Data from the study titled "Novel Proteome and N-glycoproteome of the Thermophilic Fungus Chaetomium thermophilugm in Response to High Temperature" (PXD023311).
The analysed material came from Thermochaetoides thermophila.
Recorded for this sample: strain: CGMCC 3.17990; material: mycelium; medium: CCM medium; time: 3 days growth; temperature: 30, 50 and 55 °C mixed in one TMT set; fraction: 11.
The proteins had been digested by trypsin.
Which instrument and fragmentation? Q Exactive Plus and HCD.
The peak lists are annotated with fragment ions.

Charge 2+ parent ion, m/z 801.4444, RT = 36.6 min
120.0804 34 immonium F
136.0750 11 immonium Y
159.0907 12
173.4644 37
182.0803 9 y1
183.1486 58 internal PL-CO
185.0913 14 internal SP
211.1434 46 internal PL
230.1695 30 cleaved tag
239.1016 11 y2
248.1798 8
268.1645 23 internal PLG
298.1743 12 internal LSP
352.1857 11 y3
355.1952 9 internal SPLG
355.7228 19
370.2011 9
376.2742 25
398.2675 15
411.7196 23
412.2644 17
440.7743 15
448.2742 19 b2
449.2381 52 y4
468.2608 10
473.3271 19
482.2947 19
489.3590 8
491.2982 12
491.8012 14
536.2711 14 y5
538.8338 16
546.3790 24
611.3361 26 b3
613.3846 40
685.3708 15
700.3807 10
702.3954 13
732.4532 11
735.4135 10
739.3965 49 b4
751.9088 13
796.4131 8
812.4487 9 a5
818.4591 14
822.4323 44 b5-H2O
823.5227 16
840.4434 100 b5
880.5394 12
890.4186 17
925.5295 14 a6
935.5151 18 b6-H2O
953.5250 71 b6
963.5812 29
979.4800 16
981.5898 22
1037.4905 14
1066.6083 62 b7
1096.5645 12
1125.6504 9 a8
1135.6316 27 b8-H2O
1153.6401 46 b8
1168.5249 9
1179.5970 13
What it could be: {"[TMT6plex]-AFYQTILSPLGY": 0.99}
Modified residues: a TMT 6/10/11-plex tag on the N-terminus
Mass error: +2.4 ppm
Bond coverage: 10 of 11
Taxon: Chaetomium thermophilum
Observed mass: 1600.874 Da
Peptide ends: one end was not made by the enzyme